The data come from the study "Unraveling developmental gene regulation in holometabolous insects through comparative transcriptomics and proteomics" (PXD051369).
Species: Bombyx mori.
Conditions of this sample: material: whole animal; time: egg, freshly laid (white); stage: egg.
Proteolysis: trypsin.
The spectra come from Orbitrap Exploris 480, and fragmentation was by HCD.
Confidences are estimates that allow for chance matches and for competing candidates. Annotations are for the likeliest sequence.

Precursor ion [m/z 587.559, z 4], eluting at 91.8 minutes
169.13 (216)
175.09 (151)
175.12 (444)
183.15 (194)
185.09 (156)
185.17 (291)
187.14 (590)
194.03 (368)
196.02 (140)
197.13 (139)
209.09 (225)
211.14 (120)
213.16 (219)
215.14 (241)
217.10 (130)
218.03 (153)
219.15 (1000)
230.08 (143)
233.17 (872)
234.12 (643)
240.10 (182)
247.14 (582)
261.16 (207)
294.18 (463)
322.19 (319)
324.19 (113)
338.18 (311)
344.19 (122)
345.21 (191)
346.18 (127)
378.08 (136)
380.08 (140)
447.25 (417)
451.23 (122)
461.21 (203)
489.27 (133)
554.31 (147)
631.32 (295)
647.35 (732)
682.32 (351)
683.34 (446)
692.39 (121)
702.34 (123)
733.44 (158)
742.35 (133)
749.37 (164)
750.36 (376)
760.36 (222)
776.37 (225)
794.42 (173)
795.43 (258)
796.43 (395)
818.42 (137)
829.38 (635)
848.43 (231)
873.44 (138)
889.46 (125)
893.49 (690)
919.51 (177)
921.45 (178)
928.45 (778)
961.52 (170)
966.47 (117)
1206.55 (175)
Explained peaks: y1 at 175.12, a2 at 233.17, b2 at 261.16, y7^2+ at 447.25, y4 at 554.31, y5 at 683.34, y6 at 796.43, b8-H2O at 873.44, y7 at 893.49
ID: FINDSSVKPVFGYPLEEHLR (prob. 0.90)
Calculated monoisotopic mass: 2346.2008 Da
Share of listed intensity explained: 21%
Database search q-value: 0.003
Taxon: Bombyx mori
Observed mass: 2346.207 Da